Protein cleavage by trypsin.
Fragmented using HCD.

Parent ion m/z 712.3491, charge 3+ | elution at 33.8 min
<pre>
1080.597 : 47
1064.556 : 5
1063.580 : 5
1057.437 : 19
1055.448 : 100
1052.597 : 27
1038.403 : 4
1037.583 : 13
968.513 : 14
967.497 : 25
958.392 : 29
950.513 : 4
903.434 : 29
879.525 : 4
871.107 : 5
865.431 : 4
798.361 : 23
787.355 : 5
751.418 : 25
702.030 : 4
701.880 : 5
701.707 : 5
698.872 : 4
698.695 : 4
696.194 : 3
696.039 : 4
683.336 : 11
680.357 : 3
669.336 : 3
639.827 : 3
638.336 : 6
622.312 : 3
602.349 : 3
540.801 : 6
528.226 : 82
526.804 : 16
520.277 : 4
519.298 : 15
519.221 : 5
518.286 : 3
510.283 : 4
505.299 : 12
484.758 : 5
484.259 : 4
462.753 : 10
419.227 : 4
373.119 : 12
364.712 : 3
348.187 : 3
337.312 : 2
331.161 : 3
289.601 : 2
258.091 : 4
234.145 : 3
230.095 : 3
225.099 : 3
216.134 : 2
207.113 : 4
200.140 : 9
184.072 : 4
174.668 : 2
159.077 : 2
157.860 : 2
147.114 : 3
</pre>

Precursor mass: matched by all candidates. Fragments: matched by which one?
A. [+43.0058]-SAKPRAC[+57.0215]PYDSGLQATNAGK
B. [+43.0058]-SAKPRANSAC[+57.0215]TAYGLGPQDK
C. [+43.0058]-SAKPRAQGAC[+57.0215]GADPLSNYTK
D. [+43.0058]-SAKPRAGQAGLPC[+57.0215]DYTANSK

[+43.0058]-SAKPRAGQAGLPC[+57.0215]DYTANSK, labeled D. Per candidate, the matched b and y ions number 3 for A, 3 for B, 3 for C and 16 for D.

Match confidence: very strong
Fragment assignments:
147.114  y1+
184.072  b2-H2O+
200.140  internal AK
216.134  y2-H2O+
230.095  internal PC[+57.0215]-CO
234.145  y2+
258.091  internal PC[+57.0215]
331.161  y3-NH3+
348.187  y3+
373.119  internal PC[+57.0215]D
419.227  y4+
484.259  b10++
484.758  b10++ 13C
510.283  internal PRAGQ
519.221  y9-H2O++
520.277  y5+
528.226  y9++
540.801  b11++
669.336  b13++
683.336  y6+
798.361  y7+
903.434  y17++
958.392  y8+
967.497  b10+
1038.403  y9-NH3+
1052.597  a11+
1055.448  y9+
1063.580  b11-NH3+
1080.597  b11+